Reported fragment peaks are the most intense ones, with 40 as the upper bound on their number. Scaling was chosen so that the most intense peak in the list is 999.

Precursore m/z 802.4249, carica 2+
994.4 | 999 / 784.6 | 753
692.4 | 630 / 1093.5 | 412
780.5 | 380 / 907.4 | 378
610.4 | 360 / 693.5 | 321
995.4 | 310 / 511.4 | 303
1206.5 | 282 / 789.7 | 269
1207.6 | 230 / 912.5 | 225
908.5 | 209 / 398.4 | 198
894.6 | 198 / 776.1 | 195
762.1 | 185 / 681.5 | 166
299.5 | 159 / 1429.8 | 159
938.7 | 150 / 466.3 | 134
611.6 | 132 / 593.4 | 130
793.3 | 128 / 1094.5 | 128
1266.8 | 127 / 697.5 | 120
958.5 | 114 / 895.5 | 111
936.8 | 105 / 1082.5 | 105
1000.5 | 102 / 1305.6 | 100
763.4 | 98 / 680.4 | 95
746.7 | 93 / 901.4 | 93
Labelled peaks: 466.3 is y3, 692.4 is y5, 907.4 is y7, 994.4 is y8, 1093.5 is y9, 1206.5 is y10, 1305.6 is y11, 398.4 is b4, 511.4 is b5, 610.4 is b6, 697.5 is b7, 912.5 is b9, 1266.8 is b12, 1429.8 is b13, 593.4 is b6-NH3, 680.4 is b7-NH3, 780.5 is b8-H2O, 894.6 is b9-H2O, 793.3 is precursor-H2O^2, 693.5 is y5 M+1, 908.5 is y7 M+1, 995.4 is y8 M+1, 1094.5 is y9 M+1, 1207.6 is y10 M+1
Peptide call: NALVIVSTNPEQYR - near certain, 99%
Molecular formula: C70H114N20O23 | Monoisotopic mass: 1602.8366 Da | Precursor mass error: -0.8 ppm | Intensity explained: 70% | Cleavages seen: 9 of 13 | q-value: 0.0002

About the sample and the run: The study's record names Bathymodiolus thermophilus and Bathymodiolus azoricus. Sample conditions: material: gill tissue. Digestion of the proteins employed trypsin. Fragments were measured at unit resolution, so match them within 0.5 m/z.